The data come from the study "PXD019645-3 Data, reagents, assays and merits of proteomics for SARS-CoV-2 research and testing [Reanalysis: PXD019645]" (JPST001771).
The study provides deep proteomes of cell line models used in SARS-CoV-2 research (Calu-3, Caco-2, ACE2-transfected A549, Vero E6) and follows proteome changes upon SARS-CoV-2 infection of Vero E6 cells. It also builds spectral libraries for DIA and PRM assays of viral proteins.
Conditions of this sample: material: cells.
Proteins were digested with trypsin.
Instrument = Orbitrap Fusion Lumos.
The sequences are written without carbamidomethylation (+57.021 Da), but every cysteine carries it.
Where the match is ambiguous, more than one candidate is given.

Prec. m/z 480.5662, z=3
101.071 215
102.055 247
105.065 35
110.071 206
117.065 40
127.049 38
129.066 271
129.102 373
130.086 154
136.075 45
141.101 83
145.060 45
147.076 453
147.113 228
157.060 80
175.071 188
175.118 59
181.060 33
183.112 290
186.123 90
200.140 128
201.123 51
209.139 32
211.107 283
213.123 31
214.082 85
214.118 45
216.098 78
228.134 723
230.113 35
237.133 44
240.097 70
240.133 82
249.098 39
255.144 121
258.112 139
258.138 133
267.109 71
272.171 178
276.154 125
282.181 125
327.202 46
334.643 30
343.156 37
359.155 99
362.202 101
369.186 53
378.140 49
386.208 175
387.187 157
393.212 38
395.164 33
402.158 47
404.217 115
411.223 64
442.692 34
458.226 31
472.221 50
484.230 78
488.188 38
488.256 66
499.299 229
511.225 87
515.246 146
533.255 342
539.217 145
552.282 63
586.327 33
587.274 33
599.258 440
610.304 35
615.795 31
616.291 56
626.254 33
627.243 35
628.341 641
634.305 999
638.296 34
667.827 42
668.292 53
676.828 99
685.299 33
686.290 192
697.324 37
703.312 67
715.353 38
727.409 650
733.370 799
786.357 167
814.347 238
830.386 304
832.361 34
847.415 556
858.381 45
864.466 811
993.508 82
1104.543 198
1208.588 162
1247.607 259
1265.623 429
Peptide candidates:
1) SSGSQEHVELNPR (99%)
Mass error: -2.3 ppm | Explained intensity: 37% | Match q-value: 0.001 | Observed mass: 1438.677 Da | Residues whose order the peaks leave open: S4-Q5
Identified fragments: y1+ (175.118), y2+ (272.171), y3+ (386.208), y4+ (499.299), y5+ (628.341), y6+ (727.409), y7+ (864.466), y8+ (993.508), y10+ (1208.588), y11+ (1265.623), y12++ (676.828), b2+ (175.071), y2-NH3+ (255.144), y3-NH3+ (369.186), y8-H2O++ (488.256), y9-NH3+ (1104.543), y9-H2O++ (552.282), y11-H2O+ (1247.607), y12-H2O++ (667.827), b2-H2O+ (157.060), b3-H2O+ (214.082), a2+ (147.076), int(QEH) (395.164), int(GSQE) (402.158), Imm-Q (101.071), Imm-E (102.055), Imm-H (110.071)